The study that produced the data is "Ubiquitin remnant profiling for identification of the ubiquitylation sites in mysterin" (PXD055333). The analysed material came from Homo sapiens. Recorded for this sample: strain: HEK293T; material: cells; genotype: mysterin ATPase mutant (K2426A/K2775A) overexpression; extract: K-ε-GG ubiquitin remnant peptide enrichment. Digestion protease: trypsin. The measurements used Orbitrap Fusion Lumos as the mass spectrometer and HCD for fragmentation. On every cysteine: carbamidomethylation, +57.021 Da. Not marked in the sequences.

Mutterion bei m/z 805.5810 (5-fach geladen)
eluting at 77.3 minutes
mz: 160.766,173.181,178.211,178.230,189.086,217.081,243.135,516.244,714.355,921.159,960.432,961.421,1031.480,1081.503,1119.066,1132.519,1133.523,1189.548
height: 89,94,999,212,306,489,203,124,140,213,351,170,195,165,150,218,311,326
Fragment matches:
- 960.432: y6
- 1031.480: y7 +A
- 516.244: y7(2+)
- 1132.519: y8 +T
- 1189.548: y9 +G
- 217.081: b2 +SE
- 189.086: a2
- 243.135: int(EI)
Putative peptide: SEIEYYAMLAK[GG]TGVHHYSGNNIELGTACGK[GG]YYR
Assignment confidence: 0.25
Alternative assignments: none found
Precursor neutral mass: 4022.869 Da